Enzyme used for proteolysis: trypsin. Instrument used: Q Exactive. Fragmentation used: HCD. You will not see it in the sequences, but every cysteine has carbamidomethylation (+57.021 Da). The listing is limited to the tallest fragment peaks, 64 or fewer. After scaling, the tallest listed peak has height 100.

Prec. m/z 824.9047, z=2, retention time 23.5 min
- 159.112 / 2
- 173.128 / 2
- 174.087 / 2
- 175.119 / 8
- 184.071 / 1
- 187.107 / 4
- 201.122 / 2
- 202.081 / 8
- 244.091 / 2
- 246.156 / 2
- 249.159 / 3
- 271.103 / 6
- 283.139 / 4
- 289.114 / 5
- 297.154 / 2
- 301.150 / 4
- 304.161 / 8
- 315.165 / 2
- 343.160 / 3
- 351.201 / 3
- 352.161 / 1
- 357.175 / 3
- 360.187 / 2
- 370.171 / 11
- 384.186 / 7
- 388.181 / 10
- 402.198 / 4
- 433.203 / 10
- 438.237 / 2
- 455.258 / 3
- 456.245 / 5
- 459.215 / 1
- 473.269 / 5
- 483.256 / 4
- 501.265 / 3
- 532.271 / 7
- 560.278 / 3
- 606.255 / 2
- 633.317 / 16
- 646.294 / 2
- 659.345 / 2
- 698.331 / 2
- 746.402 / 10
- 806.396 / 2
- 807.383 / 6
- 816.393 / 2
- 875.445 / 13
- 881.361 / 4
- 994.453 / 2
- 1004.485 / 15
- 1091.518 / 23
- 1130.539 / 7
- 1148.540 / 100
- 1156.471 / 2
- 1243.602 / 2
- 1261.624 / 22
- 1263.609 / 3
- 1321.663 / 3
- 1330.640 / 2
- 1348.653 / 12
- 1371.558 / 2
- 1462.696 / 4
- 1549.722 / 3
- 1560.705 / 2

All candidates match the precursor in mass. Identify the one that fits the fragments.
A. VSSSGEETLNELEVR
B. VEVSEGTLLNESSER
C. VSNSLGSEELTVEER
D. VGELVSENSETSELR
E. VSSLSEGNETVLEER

VSNSLGSEELTVEER, choice C.

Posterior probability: 0.99
Assigned peaks: 1148.540 -> y10, 1091.518 -> y9, 1261.624 -> y11, 633.317 -> y5, 1004.485 -> y8, 875.445 -> y7, 1348.653 -> y12, 370.171 -> b4-H2O, 388.181 -> b4, 746.402 -> y6, 433.203 -> y3, 202.081 -> internal SN, 175.119 -> y1, 304.161 -> y2, 1130.539 -> y10-H2O, 532.271 -> y4, 271.103 -> internal SNS-H2O, 473.269 -> a5, 289.114 -> internal SNS, 301.150 -> b3, 187.107 -> b2, 483.256 -> b5-H2O, 283.139 -> b3-H2O, 402.198 -> internal SNSL, 1462.696 -> y13, 501.265 -> b5, 1549.722 -> y14, 315.165 -> internal NSL, 201.122 -> internal SL, 816.393 -> prec-NH3^2+, 174.087 -> internal SN-CO, 297.154 -> internal NSL-H2O, 1330.640 -> y12-H2O, 159.112 -> a2, 173.128 -> internal SL-CO, 360.187 -> a4, 1243.602 -> y11-H2O, 184.071 -> internal SN-H2O